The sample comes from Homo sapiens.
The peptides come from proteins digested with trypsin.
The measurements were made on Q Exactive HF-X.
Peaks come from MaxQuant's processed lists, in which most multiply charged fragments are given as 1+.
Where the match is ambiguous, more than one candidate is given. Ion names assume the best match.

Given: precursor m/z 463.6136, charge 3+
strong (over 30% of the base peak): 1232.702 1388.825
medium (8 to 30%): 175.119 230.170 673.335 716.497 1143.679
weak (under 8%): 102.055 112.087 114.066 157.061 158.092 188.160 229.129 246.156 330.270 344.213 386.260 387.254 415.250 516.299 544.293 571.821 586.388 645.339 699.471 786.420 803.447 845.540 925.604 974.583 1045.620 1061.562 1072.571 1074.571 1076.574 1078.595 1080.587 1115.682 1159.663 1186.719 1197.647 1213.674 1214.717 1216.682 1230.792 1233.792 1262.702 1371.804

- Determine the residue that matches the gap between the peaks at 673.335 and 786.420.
  Subtraction gives 113.085, which matches the residue mass of leucine or isoleucine (L/I) (113.084).

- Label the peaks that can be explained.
  y1 +R 175.119
y2 +A 246.156
y4 +LK[TMT6plex] 716.497
y5 +E 845.540
y6 +E 974.583
y7 +A 1045.620
b1 +[TMT6plex]-N 344.213
b2 +A 415.250
b3 +E 544.293
b4 +E 673.335
b5 +L 786.420
b6 +K[TMT6plex] 1143.679
b7 +A 1214.717
y1-NH3 158.092
y2-NH3 229.129
y3-NH3 586.388
y4-NH3 699.471
a2 387.254
a3 516.299
a4 645.339
a6 1115.682
a7 1186.719
precursor 1388.825
immonium E 102.055
immonium R-NH3 112.087
intact tag 230.170

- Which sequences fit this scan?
  [TMT6plex]-NAEELK[TMT6plex]AR
ID confidence: confident, 99%

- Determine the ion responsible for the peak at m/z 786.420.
  At m/z 786.420 the ion is b5, which denotes the first 5 residues (NAEEL), charge 1+.

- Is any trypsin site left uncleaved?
  1, C-terminal to K6.

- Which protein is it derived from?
  Apolipoprotein A-IV (APOA4, P06727), residues 248 to 255.